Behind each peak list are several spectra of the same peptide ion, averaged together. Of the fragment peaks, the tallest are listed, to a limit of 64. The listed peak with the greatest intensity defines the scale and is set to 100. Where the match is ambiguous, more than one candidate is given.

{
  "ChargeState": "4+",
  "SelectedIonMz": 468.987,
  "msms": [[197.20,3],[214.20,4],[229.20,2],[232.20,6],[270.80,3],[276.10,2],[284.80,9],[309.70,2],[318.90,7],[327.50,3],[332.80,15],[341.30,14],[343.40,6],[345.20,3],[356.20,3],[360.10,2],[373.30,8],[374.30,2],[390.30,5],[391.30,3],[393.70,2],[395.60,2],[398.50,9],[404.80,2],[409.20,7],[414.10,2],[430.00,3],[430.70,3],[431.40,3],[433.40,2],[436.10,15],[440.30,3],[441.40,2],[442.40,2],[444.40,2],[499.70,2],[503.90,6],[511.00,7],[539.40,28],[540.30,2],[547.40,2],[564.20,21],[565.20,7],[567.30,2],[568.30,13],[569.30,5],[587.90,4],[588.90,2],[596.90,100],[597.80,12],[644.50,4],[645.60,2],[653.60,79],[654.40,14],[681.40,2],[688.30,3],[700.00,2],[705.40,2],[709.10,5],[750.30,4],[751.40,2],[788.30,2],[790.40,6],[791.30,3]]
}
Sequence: GREPQLDAM[+15.9949]LEHYGIK
Match confidence: 99%
Alternative assignments: none in contention
Formula: C81H129N23O26S
Intensity explained: 61%
Protein match: Oligopeptidase A (prlC, P27298)
Residues: 664-679
Taxon: Escherichia coli
Ion assignments: 214.20 (b2), 284.80 (b5(2+)), 341.30 (b6(2+)), 398.50 (y10(3+) or b7(2+)), 436.10 (y11(3+)), 440.30 (b4), 503.90 (y8(2+)), 539.40 (y9(2+)), 564.20 (b10(2+)), 568.30 (b5), 569.30 (b5 13C), 596.90 (y10(2+)), 653.60 (y11(2+))

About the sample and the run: The analysed material came from Escherichia coli. Fragmented using CID. The fragment scans are low resolution (about ±0.5 m/z).